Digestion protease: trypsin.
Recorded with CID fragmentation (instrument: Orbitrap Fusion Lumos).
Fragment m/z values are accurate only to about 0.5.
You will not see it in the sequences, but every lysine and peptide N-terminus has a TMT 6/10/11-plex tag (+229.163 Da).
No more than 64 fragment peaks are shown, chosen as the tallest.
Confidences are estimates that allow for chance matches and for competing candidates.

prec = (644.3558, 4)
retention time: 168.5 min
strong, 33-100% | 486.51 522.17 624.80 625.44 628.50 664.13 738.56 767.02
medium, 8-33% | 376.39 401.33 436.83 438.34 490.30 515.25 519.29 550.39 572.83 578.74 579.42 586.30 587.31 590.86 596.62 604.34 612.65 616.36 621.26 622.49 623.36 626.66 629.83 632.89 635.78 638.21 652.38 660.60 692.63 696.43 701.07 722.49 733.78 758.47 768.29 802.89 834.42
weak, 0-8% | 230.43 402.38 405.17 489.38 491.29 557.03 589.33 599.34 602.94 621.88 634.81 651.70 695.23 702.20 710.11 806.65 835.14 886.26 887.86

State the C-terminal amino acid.
Lysine, i.e. K.

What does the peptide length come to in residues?
Number of residues: 24.

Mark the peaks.
ion	m/z
y1	376.39
b9++	486.51
y2	490.30
y2 isotope	491.29
b12++	578.74
y3-NH3	604.34
y3	621.26
y10++	624.80
b13++	628.50
y11++	660.60
b14++	664.13
b15++ or y4	692.63
y12++	710.11
y13++	738.56
y14++	767.02
y15++	802.89
b18++	834.42

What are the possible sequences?
SLATAAGAVAGGVAGQGVQSAMNK (99%)

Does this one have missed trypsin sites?
None were missed.

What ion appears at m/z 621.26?
The ion observed at m/z 621.26 is y3. It represents the last 3 residues (MNK), charge 1+.